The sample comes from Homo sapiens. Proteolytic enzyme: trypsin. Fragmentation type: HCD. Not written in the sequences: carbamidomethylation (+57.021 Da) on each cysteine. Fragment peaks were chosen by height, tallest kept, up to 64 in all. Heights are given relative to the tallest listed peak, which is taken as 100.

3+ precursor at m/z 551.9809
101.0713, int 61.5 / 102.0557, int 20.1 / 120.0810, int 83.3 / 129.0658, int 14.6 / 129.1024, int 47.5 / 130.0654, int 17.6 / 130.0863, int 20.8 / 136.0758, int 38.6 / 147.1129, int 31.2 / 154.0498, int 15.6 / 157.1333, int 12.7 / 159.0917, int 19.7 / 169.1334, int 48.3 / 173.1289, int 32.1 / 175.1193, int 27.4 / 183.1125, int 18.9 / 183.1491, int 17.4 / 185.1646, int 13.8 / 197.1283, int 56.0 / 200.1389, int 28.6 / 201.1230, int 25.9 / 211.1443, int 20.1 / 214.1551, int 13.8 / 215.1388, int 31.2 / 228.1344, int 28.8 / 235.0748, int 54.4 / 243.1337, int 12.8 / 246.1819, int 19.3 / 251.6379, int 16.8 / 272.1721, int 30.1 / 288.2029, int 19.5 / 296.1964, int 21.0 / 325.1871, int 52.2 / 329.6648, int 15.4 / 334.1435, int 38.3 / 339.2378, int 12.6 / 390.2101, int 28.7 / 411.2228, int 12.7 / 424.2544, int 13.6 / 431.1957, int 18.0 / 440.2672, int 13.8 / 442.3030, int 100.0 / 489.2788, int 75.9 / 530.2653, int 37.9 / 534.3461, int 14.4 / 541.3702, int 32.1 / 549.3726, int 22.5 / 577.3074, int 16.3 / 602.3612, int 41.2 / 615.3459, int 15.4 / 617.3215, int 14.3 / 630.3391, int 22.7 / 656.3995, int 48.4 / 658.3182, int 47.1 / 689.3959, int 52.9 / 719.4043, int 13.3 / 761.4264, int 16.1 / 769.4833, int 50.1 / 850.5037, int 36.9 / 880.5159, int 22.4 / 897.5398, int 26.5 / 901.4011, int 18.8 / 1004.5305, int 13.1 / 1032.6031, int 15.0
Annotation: y1 at 147.11, y2 at 246.18, y3(2+) at 173.13, y4 at 442.30, y5 at 541.37, y6 at 656.40, y7 at 769.48, y8 at 897.54, b2 at 235.07, b3 at 334.14, b4 at 431.20, b5 at 530.27, b6 at 658.32, y1-H2O at 129.10, y1-NH3 at 130.09, y8-NH3 at 880.52, y8-H2O(2+) at 440.27, int. VPV at 296.20, int. PVQ at 325.19, int. DVPV at 411.22, int. VPVQ at 424.25, imm(Q) at 101.07
Peptide call: SM[Oxidation]VPVQVQLDVPVVK [high]
Mods: oxidation on M2; Molecular formula: C74H128N18O22S; Calculated mass: 1652.9171 Da; Intensity explained: 43%; Bond coverage: 13 of 14; From protein: Regulator of chromosome condensation (RCC1, P18754); Position in protein: 162-176; Species: Homo sapiens; Order not fixed by the main ion series: S1-M2